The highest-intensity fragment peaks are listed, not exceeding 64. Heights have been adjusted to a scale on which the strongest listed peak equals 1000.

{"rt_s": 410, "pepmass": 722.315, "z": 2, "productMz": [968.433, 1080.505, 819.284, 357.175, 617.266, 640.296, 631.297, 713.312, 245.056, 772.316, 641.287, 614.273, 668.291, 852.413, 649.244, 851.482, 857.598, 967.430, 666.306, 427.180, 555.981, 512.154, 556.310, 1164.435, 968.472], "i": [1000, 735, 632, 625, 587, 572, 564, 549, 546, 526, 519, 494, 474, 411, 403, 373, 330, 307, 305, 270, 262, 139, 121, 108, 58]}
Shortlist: {"TDM[Oxidation]IDQDGLYEK": "90%"}
Mods: oxidation on M3; Calculated monoisotopic mass: 1442.6235 Da; Intensity explained: 29%; Cleavages seen: 4 of 11; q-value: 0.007; Neutral mass: 1442.615 Da; Stretches of unproven order: T1-D2, Q6-K12
Fragment annotation: {"1080.51": "y9", "357.18": "internal-IDQ", "713.31": "precursor-18(2+)", "614.27": "y10(2+)", "852.41": "y7", "967.43": "y8"}

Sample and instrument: Proteins were subjected to digestion with trypsin.